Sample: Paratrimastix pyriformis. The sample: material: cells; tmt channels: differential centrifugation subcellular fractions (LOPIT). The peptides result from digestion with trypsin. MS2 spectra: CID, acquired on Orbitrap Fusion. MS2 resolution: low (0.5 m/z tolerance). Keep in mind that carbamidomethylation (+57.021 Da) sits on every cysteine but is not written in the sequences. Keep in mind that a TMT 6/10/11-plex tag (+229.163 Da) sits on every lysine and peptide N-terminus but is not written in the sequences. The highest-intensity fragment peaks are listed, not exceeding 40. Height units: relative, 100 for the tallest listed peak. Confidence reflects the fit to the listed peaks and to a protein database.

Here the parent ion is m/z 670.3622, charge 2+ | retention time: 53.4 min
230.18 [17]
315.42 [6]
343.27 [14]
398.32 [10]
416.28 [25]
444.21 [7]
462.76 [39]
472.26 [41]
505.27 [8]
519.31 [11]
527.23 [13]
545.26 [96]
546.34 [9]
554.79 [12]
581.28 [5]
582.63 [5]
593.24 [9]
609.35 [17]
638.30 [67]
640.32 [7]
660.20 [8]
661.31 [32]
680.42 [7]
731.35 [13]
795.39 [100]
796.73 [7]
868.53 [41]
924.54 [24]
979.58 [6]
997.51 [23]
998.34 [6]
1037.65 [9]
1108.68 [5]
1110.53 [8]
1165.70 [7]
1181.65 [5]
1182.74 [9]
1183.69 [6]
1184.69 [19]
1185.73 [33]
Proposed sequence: LEHADEIAGR
Match confidence: confident
Molecular formula: C54[13C]4H95N16[15N]O19 | Calculated monoisotopic mass: 1338.7095 Da | Precursor error: +0.3 ppm | Explained intensity: 73% | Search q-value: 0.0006 | Protein: DEAD-box ATP-dependent RNA helicase 28 (PAPYR_582, A0ABQ8UTZ3) | Organism: Paratrimastix pyriformis | Residues the ladder does not order: none
Fragment assignments:
230.18 [17] <none>
315.42 [6] <a(1)>
343.27 [14] <b(1)>
398.32 [10] <y(4)-H2O or b(5)²⁺>
416.28 [25] <y(4)>
444.21 [7] <a(2)>
462.76 [39] <b(6)²⁺>
472.26 [41] <b(2)>
505.27 [8] <none>
519.31 [11] <b(7)²⁺>
527.23 [13] <y(5)-H2O>
545.26 [96] <y(5)>
546.34 [9] <y(5) iso1>
554.79 [12] <b(8)²⁺>
581.28 [5] <a(3)>
582.63 [5] <none>
593.24 [9] <none>
609.35 [17] <b(3)>
638.30 [67] <none>
640.32 [7] <none>
660.20 [8] <none>
661.31 [32] <precursor-H2O²⁺>
680.42 [7] <b(4)>
731.35 [13] <y(7)>
795.39 [100] <b(5)>
796.73 [7] <none>
868.53 [41] <y(8)>
924.54 [24] <b(6)>
979.58 [6] <y(9)-H2O>
997.51 [23] <y(9)>
998.34 [6] <y(9) iso1>
1037.65 [9] <b(7)>
1108.68 [5] <b(8)>
1110.53 [8] <none>
1165.70 [7] <b(9)>
1181.65 [5] <none>
1182.74 [9] <none>
1183.69 [6] <none>
1184.69 [19] <none>
1185.73 [33] <none>